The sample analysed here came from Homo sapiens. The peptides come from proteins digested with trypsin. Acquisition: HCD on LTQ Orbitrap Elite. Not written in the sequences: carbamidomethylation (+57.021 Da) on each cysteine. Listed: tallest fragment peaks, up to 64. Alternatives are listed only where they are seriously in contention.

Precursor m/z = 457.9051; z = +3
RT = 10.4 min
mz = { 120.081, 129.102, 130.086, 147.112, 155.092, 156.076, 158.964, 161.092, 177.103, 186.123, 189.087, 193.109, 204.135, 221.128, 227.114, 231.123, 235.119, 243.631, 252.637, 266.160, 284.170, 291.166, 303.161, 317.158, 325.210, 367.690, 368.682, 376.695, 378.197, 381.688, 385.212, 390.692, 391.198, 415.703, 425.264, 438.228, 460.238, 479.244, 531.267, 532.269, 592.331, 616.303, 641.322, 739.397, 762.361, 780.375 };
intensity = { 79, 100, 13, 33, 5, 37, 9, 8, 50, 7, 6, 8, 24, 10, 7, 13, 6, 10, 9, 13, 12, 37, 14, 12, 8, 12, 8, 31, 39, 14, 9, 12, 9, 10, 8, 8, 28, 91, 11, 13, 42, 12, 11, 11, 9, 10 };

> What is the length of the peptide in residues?
It contains 12 residues.

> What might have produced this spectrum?
1) HKHETFITSSGK [high]

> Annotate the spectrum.
120.08 [immonium F]; 129.10 [y1-H2O]; 130.09 [y1-NH3]; 147.11 [y1]; 161.09 [TS-CO internal]; 186.12 [y2-H2O]; 189.09 [TS internal]; 193.11 [b3-H2O++]; 204.14 [y2]; 231.12 [y5-H2O++]; 266.16 [b2]; 291.17 [y3]; 317.16 [b5++]; 378.20 [y4]; 381.69 [b6-H2O++]; 385.21 [b3-H2O]; 390.69 [b6++]; 438.23 [b7-H2O++]; 479.24 [y5]; 592.33 [y6]; 739.40 [y7]; 762.36 [b6-H2O]; 780.38 [b6]

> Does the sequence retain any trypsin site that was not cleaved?
Yes; the enzyme missed 1, after K2.

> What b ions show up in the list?
b2, b5 and b6.

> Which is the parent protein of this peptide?
Protein virilizer homolog (VIRMA, Q69YN4), residues 1594 to 1605.

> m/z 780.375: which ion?
The signal at m/z 780.375 corresponds to b6, namely the first 6 residues (HKHETF), charge 1+.